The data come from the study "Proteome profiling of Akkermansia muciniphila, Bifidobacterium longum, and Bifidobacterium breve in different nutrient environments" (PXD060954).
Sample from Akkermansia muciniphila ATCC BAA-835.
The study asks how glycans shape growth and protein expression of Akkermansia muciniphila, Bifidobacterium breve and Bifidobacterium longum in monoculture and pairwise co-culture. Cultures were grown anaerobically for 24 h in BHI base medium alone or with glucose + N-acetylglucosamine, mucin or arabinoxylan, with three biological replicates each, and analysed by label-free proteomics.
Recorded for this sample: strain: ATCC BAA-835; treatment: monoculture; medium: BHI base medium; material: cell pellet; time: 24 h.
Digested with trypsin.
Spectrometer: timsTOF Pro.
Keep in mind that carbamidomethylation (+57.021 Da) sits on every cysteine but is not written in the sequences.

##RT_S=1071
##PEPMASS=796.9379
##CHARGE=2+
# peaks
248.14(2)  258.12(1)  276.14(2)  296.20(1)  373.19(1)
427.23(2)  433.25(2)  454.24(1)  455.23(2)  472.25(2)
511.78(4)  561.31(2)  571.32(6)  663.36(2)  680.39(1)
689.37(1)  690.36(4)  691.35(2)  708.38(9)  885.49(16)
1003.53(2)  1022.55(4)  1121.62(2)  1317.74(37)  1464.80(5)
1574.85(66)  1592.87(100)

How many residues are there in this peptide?
A total of 14 residues.

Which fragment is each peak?
  248.14 a2
  258.12 b2-H2O
  276.14 b2
  296.20 int PVV
  373.19 b3
  433.25 int PVVH
  454.24 b4-H2O
  455.23 b4-NH3
  472.25 b4
  511.78 y9 2+
  561.31 y10 2+
  571.32 b5
  680.39 a6
  689.37 y6
  691.35 b6-NH3
  708.38 b6
  885.49 y8
  1022.55 y9
  1121.62 y10
  1317.74 y12
  1464.80 y13
  1592.87 prec

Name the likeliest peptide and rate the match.
#1 QFPVVHPVCAVALR, very strong